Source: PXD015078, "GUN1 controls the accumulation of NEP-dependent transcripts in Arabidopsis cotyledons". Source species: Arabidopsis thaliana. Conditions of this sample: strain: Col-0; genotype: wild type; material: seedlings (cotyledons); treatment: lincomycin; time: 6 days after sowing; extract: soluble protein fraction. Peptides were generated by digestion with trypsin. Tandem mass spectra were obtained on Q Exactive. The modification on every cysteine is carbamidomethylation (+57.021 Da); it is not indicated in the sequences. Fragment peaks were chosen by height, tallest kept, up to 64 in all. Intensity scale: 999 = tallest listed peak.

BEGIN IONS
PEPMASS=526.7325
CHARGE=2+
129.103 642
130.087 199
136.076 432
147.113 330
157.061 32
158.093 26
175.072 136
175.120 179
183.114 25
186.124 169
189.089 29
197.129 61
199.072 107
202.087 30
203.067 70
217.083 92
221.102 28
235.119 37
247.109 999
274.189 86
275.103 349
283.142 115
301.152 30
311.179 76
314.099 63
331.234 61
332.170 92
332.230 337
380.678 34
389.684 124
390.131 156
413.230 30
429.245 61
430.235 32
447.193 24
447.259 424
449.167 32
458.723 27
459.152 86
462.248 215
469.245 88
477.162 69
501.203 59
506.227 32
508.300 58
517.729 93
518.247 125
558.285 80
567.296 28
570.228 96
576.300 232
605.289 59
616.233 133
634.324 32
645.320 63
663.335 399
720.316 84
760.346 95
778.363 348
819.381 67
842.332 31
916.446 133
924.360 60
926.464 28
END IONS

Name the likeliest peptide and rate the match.
[Gln->pyro-Glu]-QYDSEDGKK
Match confidence: 99%
Not ruled out: none in contention

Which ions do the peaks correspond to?
| m/z | ion |
|---|---|
| 129.103 | y1-H2O |
| 130.087 | y1-NH3 |
| 136.076 | Y immonium |
| 147.113 | y1 |
| 175.072 | DS-CO internal |
| 186.124 | GK internal |
| 189.089 | SE-CO internal |
| 199.072 | SE-H2O internal |
| 203.067 | DS internal |
| 217.083 | SE internal |
| 247.109 | a2 |
| 275.103 | b2 |
| 301.152 | DGK internal |
| 332.170 | y6²⁺ |
| 332.230 | y3 |
| 380.678 | y7-H2O²⁺ |
| 389.684 | y7²⁺ |
| 390.131 | b3 |
| 429.245 | y4-H2O |
| 430.235 | y4-NH3 |
| 447.259 | y4 |
| 449.167 | a4 |
| 459.152 | b4-H2O |
| 477.162 | b4 |
| 517.729 | prec-H2O²⁺ |
| 558.285 | y5-H2O |
| 576.300 | y5 |
| 645.320 | y6-H2O |
| 663.335 | y6 |
| 760.346 | y7-H2O |
| 778.363 | y7 |